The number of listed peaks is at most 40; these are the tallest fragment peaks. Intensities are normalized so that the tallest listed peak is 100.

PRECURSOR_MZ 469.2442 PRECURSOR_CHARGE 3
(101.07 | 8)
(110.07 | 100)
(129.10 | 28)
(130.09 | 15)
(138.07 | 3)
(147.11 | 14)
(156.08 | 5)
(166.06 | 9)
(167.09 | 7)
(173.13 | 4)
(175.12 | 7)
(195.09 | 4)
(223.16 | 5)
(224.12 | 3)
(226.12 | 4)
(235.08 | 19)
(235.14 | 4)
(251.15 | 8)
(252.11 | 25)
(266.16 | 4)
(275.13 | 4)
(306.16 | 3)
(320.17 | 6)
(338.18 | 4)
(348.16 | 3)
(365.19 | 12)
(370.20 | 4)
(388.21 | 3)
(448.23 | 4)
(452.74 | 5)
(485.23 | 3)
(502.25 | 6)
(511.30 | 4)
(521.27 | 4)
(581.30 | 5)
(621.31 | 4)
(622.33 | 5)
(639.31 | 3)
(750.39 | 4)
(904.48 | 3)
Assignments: 147.11 [y1 +K], 511.30 [y5], 904.48 [y8 +HQQ], 452.74 [y8^2+], 521.27 [y9^2+ +H], 252.11 [b2 +NH], 365.19 [b3 +I], 502.25 [b4 +H], 639.31 [b5 +H], 129.10 [y1-H2O], 130.09 [y1-NH3], 266.16 [y2-H2O], 622.33 [y6-NH3], 750.39 [y7-NH3], 235.08 [b2-NH3], 348.16 [b3-NH3], 485.23 [b4-NH3], 224.12 [a2], 167.09 [int GH-CO], 195.09 [int GH], 223.16 [int HI-CO], 251.15 [int HI], 275.13 [int HH], 388.21 [int HIH], 101.07 [imm. Q], 110.07 [imm. H]
Call: NHIHHQQGLGHK - very strong, 99%
PTMs: none; Monoisotopic mass: 1404.7123 Da; Explained intensity: 82%; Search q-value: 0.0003; Protein: Phospholipid:diacylglycerol acyltransferase (LRO1, P40345); Protein's organism: Saccharomyces cerevisiae; Observed mass: 1404.711 Da; Residues whose order the peaks leave open: N1-H2, G8-H11

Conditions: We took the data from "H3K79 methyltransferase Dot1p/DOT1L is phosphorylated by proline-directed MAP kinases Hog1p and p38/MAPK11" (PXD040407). Sample species: Saccharomyces cerevisiae. The study maps sites on the H3K79 methyltransferase Dot1p that are phosphorylated by the MAP kinase Hog1p, using in vitro kinase assays with dead-kinase controls (Hog1p-K52R, Hog1p-D144A) to rule out co-purified kinases. This entry holds one run: Dot1p purified from a yeast hog1 slt2 double-knockout strain. The sample: material: purified Dot1p protein (gel band). Proteins were proteolysed with trypsin. Instrument used: Q Exactive HF.